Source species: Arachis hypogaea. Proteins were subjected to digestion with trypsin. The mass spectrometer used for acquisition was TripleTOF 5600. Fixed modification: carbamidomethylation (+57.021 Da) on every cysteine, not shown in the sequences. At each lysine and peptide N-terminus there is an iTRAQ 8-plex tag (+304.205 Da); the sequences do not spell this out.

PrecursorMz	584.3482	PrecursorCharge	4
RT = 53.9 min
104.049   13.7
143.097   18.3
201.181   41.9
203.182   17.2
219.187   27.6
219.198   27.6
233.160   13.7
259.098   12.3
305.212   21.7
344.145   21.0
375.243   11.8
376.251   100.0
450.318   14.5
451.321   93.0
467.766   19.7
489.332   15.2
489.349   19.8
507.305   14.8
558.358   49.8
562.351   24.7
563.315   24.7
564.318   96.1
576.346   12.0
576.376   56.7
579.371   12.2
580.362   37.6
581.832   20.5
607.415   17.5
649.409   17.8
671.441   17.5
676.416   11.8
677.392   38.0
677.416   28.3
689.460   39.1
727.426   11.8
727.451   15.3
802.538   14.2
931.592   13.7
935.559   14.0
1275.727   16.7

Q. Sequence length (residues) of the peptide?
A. 15 residues long.

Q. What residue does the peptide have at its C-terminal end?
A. The residue is lysine (K).

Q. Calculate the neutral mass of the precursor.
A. 2333.364 Da, the result of (m/z minus 1.00728) times 4.

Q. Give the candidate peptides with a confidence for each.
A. ALSILEQLVEPDDRK
Probability: 99%

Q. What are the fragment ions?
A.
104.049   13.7 ?
143.097   18.3 ?
201.181   41.9 ?
203.182   17.2 ?
219.187   27.6 ?
219.198   27.6 ?
233.160   13.7 ?
259.098   12.3 ?
305.212   21.7 cleaved tag
344.145   21.0 ?
375.243   11.8 ?
376.251   100.0 b1
450.318   14.5 ?
451.321   93.0 y1
467.766   19.7 y5^2
489.332   15.2 b2
489.349   19.8 ?
507.305   14.8 ?
558.358   49.8 b3-18
562.351   24.7 ?
563.315   24.7 ?
564.318   96.1 ?
576.346   12.0 ?
576.376   56.7 b3
579.371   12.2 ?
580.362   37.6 ?
581.832   20.5 y7^2
607.415   17.5 y2
649.409   17.8 ?
671.441   17.5 b4-18
676.416   11.8 ?
677.392   38.0 ?
677.416   28.3 ?
689.460   39.1 b4
727.426   11.8 ?
727.451   15.3 ?
802.538   14.2 b5
931.592   13.7 b6
935.559   14.0 ?
1275.727   16.7 y8

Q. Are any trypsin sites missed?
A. Number missed: 1, directly after R14.

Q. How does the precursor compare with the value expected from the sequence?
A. m/z (calc) = 584.3427; error = +9.5 ppm.

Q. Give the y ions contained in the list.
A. y1, y2, y5, y7 and y8.